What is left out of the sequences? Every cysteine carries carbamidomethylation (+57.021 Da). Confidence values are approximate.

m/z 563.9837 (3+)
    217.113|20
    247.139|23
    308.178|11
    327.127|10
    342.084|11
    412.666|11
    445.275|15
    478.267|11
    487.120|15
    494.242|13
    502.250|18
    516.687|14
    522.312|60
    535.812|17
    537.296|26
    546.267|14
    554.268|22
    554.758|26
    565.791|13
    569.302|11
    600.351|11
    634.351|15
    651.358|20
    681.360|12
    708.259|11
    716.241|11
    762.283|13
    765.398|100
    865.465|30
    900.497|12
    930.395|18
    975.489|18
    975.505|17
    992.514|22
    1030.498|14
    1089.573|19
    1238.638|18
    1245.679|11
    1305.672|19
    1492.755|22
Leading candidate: FVVVVGPQVNEPHIR, probability 90%
Calculated mass: 1688.9362 Da | Bond coverage: 6 of 14 | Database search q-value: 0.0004 | Protein: Collagen alpha-1(VI) chain (Col6a1, Q04857) | Residues: 967-981 | Organism: Mus musculus | Cleavage: one end was not made by the enzyme | Order taken from the database: F1-V4, V5-G6, Q8-V9, P12-R15
Fragment assignments: y4 522.312 | y5 651.358 | y6 765.398 | y8 992.514 | y9 1089.573 | y11 1245.679 | b4 445.275 | y8-17 975.505

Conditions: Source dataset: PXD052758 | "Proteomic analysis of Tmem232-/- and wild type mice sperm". Sample: Mus musculus. The study asks how loss of the transmembrane protein TMEM232 causes immotile, malformed sperm and male infertility in mice. Sperm from caudal epididymides of three Tmem232 knockout and three wild-type adult mice were compared by TMT-labelled quantitative proteomics. Sample details: material: sperm from caudal epididymis; time: 8 weeks old; multiplexed genotypes: Tmem232 knockout and wild type. Protein digestion was performed with trypsin. The mass spectrometer was timsTOF Pro. Fragments with a clear isotope pattern were recalculated as singly charged ions.